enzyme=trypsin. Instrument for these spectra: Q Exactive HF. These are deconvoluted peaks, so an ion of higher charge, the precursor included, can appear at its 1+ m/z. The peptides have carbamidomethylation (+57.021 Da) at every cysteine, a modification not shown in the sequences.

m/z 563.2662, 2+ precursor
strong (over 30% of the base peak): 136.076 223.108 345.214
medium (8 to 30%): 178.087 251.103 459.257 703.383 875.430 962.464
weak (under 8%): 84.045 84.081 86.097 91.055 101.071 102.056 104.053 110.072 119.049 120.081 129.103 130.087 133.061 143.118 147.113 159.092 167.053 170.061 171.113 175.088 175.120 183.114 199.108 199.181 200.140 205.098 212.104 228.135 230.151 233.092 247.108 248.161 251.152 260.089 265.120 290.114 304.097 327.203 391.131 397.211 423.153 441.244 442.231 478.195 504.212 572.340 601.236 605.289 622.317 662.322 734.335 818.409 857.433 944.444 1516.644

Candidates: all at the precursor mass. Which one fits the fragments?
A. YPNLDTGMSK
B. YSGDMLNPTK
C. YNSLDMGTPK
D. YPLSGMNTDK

It's B: YSGDMLNPTK.

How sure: very strong
Fragment ions: immonium K-NH3 = 84.081, immonium L/I = 86.097, immonium M = 104.053, y1-H2O = 129.103, y1-NH3 = 130.087, immonium Y = 136.076, y1 = 147.113, int. PT-CO = 171.113, int. PT = 199.108, int. LN-CO = 200.140, int. NP = 212.104, a2 = 223.108, int. LN = 228.135, y2-H2O = 230.151, b2-H2O = 233.092, y2 = 248.161, b2 = 251.103, int. SGD = 260.089, b3-H2O = 290.114, int. GDM = 304.097, y3-H2O = 327.203, y3 = 345.214, int. SGDM = 391.131, b4 = 423.153, y4-H2O = 441.244, y4-NH3 = 442.231, y4 = 459.257, y5 = 572.340, y6 = 703.383, y7 = 818.409, y8 = 875.430, y9-H2O = 944.444, y9 = 962.464